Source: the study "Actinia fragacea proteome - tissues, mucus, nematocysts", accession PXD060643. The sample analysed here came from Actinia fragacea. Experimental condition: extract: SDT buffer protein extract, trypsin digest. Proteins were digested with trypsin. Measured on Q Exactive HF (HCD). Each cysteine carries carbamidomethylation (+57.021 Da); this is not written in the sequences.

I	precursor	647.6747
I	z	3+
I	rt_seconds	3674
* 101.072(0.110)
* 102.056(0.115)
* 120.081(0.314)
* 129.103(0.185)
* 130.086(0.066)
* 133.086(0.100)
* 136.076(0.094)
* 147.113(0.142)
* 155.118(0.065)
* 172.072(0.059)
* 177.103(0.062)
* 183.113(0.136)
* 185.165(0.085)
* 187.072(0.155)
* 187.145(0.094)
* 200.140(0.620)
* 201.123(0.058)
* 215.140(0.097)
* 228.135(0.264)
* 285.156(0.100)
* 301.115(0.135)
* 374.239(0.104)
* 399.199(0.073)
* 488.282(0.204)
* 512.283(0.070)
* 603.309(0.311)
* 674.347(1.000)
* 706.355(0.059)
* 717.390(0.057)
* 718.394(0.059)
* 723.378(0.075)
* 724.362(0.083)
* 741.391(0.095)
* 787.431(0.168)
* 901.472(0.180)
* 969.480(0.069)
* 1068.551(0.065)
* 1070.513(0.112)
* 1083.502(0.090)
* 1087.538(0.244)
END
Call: NLNGLQTLGENIADNGGIK
Match confidence: 99%
Also possible: none close
Mods: none | Formula: C81H137N25O30 | Calculated monoisotopic mass: 1939.9963 Da | Error: +3.1 ppm | Explained intensity: 79% | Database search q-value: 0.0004 | From protein: Endothelin-converting enzyme homolog isoform X1 (LOC116305239, A0A6P8IYD3) | Residues: 675-693 | Order taken from the database: N1-L2, N3-G4, Q6-T7, G9-E10, G16-I18
Peak assignments:
101.072  Q immonium
102.056  E immonium
129.103  y1-18
130.086  y1-17
147.113  y1
172.072  int(NG)
187.072  int(GE)
187.145  int(TL-28)
200.140  a2
215.140  int(TL)
228.135  b2
285.156  int(LNG)
301.115  int(GEN)
374.239  y4
399.199  b4
488.282  y5
512.283  b5
603.309  y6
674.347  y7
723.378  b7-18
724.362  b7-17
741.391  b7
787.431  y8
901.472  y9
1070.513  y11-17
1087.538  y11